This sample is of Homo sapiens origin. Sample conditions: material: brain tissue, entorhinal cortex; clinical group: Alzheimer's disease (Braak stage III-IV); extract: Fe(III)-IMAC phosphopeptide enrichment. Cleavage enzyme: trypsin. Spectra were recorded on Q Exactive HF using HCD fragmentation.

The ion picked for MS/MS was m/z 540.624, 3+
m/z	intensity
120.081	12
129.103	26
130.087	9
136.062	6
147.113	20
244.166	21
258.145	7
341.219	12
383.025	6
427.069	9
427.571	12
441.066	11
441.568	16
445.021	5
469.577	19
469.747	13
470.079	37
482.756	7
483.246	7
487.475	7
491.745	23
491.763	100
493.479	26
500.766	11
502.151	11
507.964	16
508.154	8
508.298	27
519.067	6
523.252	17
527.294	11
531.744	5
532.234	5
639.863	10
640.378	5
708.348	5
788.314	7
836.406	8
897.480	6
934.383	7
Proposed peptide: IRQEIQELKAS[Phospho]PK
Confidence in the match: 90%
Next best: none close
Modified residues: phosphorylation on S11
Molecular formula: C67H119N20O24P
Theoretical neutral mass: 1618.8444 Da
Protein match: Vacuolar protein sorting-associated protein 11 homolog (VPS11, Q9H270)
Residues: 803-815
Taxon: Homo sapiens
Neutral mass: 1618.850 Da
Order not shown by the fragments: I1-E4, Q6-E7, L8-S11
Fragment matches: y1 147.113, y2 244.166, b4 527.294, b5 640.378, b7 897.480, y1-H2O 129.103, y1-NH3 130.087, b11-H3PO4 2+ 639.863, precursor-H3PO4 3+ 507.964, precursor-H3PO4 3+ isotope 508.298